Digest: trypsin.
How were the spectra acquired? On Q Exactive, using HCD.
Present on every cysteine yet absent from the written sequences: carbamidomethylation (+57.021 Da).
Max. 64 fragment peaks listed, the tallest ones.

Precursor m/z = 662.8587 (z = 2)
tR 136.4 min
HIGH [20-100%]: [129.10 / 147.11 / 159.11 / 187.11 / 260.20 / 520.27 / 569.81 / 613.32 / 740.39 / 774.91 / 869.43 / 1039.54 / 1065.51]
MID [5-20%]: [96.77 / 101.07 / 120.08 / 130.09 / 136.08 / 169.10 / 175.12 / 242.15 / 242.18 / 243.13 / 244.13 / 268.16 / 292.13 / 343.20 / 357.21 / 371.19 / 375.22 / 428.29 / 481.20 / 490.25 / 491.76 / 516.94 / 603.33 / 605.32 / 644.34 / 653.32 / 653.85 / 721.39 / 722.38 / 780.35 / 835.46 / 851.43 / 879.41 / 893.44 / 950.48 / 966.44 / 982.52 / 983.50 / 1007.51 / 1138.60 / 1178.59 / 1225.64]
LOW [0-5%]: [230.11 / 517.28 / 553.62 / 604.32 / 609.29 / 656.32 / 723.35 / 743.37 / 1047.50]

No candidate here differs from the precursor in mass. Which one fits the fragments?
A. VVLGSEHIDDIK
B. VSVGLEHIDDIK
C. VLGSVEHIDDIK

Which one? B, VSVGLEHIDDIK. Matched b and y ions per candidate: 14 for A, 20 for B and 15 for C.

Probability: 0.99
Annotation:
129.10 → y1-H2O
130.09 → y1-NH3
147.11 → y1
159.11 → a2
169.10 → b2-H2O
187.11 → b2
242.18 → y2-H2O
243.13 → int(LE)
244.13 → int(SVG)
260.20 → y2
268.16 → b3-H2O
343.20 → b4
357.21 → y3-H2O
375.22 → y3
481.20 → int(HIDD)
490.25 → y4
491.76 → y8++
520.27 → y9++
569.81 → y10++
603.33 → y5
604.32 → y11-H2O++
613.32 → y11++
653.85 → precursor-H2O++
722.38 → b7
740.39 → y6
835.46 → b8
851.43 → y7-H2O
869.43 → y7
982.52 → y8
1039.54 → y9
1047.50 → b10-H2O
1065.51 → b10
1138.60 → y10
1225.64 → y11